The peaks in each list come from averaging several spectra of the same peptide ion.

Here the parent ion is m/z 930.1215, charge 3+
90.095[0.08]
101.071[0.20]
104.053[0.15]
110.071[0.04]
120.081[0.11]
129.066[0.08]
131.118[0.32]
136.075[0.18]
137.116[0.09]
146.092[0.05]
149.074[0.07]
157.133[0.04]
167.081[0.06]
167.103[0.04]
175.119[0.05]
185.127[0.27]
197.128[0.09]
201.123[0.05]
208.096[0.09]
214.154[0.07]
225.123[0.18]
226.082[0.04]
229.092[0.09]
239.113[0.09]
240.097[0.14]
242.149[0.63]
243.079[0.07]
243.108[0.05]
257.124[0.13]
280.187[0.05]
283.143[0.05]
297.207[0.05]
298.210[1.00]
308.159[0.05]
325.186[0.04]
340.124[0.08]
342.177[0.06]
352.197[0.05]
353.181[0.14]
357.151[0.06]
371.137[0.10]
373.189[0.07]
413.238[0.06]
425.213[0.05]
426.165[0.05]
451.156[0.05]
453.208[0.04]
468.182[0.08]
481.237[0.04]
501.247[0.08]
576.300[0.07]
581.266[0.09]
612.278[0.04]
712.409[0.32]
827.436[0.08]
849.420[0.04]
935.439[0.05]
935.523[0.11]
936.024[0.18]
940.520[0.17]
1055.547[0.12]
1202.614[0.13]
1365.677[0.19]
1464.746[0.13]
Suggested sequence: LQMQQLQQNN(deam)IVYFDLDK(deam)YDIR(cit)
ID confidence: long shot
Competing matches: LQMQQLQQN(deam)NIVYFDLDK(deam)YDIR(cit) (long shot); LQMQQ(deam)LQQNNIVYFDLDK(deam)YDIR(cit) (long shot); LQMQQLQQ(deam)NNIVYFDLDK(deam)YDIR(cit) (long shot)
Annotated peaks under the best match: b2 242.149; b3 373.189; b4 501.247; b2-NH3 225.123; b5-NH3 612.278; a2 214.154; YFD internal 426.165; imm. Q 101.071; imm. M 104.053; imm. F 120.081; imm. Y 136.075

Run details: The sample was obtained from Escherichia coli. Which fragmentation method? HCD.